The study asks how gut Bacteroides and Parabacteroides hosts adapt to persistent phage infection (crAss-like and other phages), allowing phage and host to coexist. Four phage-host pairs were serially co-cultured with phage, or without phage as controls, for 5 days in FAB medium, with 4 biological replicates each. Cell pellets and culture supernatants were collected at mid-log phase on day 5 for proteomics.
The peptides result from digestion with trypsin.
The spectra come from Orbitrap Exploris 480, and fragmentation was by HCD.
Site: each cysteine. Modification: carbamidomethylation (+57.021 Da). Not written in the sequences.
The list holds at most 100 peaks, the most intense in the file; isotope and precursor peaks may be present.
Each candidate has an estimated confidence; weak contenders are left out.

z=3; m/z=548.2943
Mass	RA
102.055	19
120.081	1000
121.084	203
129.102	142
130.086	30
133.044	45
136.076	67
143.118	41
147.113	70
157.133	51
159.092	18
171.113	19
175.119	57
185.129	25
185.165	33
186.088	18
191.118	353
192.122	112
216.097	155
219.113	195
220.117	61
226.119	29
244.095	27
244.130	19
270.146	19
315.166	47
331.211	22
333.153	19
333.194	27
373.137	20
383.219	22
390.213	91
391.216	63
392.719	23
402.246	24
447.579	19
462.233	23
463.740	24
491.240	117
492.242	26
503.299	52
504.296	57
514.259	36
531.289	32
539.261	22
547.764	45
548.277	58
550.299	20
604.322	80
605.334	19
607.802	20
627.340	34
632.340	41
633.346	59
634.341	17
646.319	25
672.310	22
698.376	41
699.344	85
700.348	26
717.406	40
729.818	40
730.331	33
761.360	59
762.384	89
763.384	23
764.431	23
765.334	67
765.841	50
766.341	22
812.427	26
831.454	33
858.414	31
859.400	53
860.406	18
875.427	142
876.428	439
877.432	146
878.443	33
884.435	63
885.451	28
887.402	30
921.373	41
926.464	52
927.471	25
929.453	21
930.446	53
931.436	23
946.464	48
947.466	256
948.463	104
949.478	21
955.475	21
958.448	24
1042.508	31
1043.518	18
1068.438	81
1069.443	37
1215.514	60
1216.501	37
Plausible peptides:
1) TERPTNLNLLCGVR | probable
Mods: only the fixed ones | Theoretical neutral mass: 1641.8621 Da | Mass error: -0.6 ppm | Intensity explained: 11% | Neutral mass: 1641.861 Da
Peak assignments:
491.240: y4
699.344: b6
604.322: y5
175.119: y1
926.464: b8
133.044: C(cam) immonium
698.376: y12-NH3^2
717.406: y6
831.454: y7
812.427: b7
700.348: b6 iso1
492.242: y4 iso1
927.471: b8 iso1
463.740: b8^2
331.211: y3
102.055: E immonium
Likely co-fragmented peptide: FANEELGWK (2+), giving y1 147.113, b2 219.113, y2 333.194, y3 390.213, y4 503.299, y5 632.340, y7 875.427, y8 946.464